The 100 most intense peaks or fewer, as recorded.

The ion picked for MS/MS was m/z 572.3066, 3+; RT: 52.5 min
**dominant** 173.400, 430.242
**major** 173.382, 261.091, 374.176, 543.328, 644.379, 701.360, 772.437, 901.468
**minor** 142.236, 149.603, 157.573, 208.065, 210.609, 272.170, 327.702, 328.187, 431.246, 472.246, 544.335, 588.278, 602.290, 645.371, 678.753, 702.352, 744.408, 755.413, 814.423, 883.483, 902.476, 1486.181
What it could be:
1. MQ[Deamidated]IIDVIEQTISAPR	95%
Modifications: deamidation on Q2; Calculated mass: 1713.8971 Da; Precursor error: +0.5 ppm; Protein match: Polyribonucleotide nucleotidyltransferase (pnp, A0A0D8FYI0); Position in protein: 552-566; Measured neutral mass: 1713.898 Da; Residues whose order the peaks leave open: M1-Q2, I4-D5, S12-A13, P14-R15
Peaks accounted for: 430.242 is y4; 644.379 is y6; 543.328 is y5; 701.360 is b6; 772.437 is y7; 261.091 is b2; 901.468 is y8; 374.176 is b3; 272.170 is y2; 472.246 is internal IEQT; 902.476 is y8 isotope; 602.290 is b5; 883.483 is y8-H2O; 544.335 is y5 isotope; 431.246 is y4 isotope; 328.187 is internal IDV; 755.413 is y7-NH3

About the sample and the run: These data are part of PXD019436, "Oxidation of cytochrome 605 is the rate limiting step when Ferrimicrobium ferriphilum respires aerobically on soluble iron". The origin of the sample is Ferrimicrobium acidiphilum DSM 19497. Conditions of this sample: run type: fraction series; strain: DSM 19497; material: cells; fraction: basic reverse phase fraction 02. The peptides result from digestion with trypsin. Peptides were fragmented with HCD and the spectra were recorded on Orbitrap Fusion.